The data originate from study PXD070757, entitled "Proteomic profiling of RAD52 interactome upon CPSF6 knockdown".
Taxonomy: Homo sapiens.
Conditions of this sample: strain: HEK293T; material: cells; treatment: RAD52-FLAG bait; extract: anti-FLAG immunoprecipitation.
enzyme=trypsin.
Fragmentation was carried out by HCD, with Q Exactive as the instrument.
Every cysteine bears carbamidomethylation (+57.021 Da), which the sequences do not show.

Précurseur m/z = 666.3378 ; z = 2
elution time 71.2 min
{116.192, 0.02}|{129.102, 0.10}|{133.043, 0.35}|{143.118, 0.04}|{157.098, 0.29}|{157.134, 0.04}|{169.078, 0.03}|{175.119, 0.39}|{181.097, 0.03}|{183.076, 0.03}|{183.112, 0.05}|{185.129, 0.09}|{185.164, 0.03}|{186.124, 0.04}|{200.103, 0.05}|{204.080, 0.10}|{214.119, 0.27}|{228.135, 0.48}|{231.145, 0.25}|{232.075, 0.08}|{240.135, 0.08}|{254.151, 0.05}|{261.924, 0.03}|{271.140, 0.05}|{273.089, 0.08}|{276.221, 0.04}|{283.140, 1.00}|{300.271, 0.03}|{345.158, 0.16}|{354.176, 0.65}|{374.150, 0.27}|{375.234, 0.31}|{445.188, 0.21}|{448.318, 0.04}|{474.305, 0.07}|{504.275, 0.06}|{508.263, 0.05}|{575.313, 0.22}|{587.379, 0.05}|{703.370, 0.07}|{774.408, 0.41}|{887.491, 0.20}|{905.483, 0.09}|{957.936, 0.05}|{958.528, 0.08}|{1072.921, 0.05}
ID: [Carbamyl]-GLCAIAQAESLR (prob. 85%)
Molecular formula: C54H94N18O19S
Mass error: -4.0 ppm
Cleavages seen: 9 of 11
Species: Homo sapiens
Precursor neutral mass: 1330.661 Da
Residues whose order the peaks leave open: G1-L2, S10-L11
What each peak is:
{116.192, 0.02} ?|{129.102, 0.10} ?|{133.043, 0.35} C(cam) immonium|{143.118, 0.04} ?|{157.098, 0.29} ?|{157.134, 0.04} ?|{169.078, 0.03} ?|{175.119, 0.39} y_1|{181.097, 0.03} ?|{183.076, 0.03} ?|{183.112, 0.05} ?|{185.129, 0.09} ?|{185.164, 0.03} ?|{186.124, 0.04} a_2|{200.103, 0.05} ?|{204.080, 0.10} ?|{214.119, 0.27} b_2|{228.135, 0.48} ?|{231.145, 0.25} ?|{232.075, 0.08} ?|{240.135, 0.08} ?|{254.151, 0.05} ?|{261.924, 0.03} ?|{271.140, 0.05} internal AQA|{273.089, 0.08} ?|{276.221, 0.04} ?|{283.140, 1.00} ?|{300.271, 0.03} ?|{345.158, 0.16} internal LCA|{354.176, 0.65} ?|{374.150, 0.27} b_3|{375.234, 0.31} y_3|{445.188, 0.21} b_4|{448.318, 0.04} ?|{474.305, 0.07} ?|{504.275, 0.06} y_4|{508.263, 0.05} ?|{575.313, 0.22} y_5|{587.379, 0.05} ?|{703.370, 0.07} y_6|{774.408, 0.41} y_7|{887.491, 0.20} y_8|{905.483, 0.09} ?|{957.936, 0.05} ?|{958.528, 0.08} y_9|{1072.921, 0.05} ?